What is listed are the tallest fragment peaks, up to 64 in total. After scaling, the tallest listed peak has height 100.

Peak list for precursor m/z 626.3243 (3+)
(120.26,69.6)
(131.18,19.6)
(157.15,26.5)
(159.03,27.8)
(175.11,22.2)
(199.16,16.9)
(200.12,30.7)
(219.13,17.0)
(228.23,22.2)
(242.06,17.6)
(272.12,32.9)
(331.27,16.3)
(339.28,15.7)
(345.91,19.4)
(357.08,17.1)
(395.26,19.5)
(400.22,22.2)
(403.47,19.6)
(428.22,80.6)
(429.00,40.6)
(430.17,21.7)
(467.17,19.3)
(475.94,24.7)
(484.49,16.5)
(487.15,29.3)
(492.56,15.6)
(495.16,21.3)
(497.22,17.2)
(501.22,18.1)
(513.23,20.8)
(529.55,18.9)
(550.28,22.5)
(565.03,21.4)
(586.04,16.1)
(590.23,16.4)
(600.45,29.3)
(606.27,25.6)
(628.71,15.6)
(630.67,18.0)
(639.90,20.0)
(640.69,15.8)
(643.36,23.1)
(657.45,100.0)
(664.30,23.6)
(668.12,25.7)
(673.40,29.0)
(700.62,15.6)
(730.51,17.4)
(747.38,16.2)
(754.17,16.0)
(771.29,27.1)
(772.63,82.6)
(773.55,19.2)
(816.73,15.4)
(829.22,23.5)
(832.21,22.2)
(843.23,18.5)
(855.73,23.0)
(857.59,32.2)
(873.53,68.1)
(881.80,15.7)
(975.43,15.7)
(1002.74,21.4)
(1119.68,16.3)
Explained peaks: 175.11 y1 +R, 331.27 y3 +GV, 428.22 y4 +P, 529.55 y5 +T, 600.45 y6 +A, 657.45 y7 +G, 772.63 y8 +D, 873.53 y9 +T, 1119.68 y11 +VF, 159.03 b2 +SA, 272.12 b3 +L, 403.47 b4 +M, 857.59 b9, 157.15 y1-H2O, 843.23 b18-H2O²⁺, 131.18 a2, 120.26 immonium F, 773.55 y8 isotope
Matches:
1. SALMQGGIVFTDGATPGVR, probability 99%
Modifications: none
Precursor mass error: -0.1 ppm
Matched intensity: 43%
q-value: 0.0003
Source protein: Uncharacterized protein (TK0001_5214, A0A1P8QJT1)
Position in protein: 51-69
Neutral mass: 1875.951 Da
Order not shown by the fragments: S1-A2, Q5-I8, G17-V18

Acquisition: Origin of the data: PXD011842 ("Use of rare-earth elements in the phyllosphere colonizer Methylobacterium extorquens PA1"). Organism: Methylorubrum extorquens PA1. The protein sample was treated with trypsin for digestion. Data were collected with HCD fragmentation on Orbitrap Fusion. The fragment scans are low resolution (about ±0.5 m/z).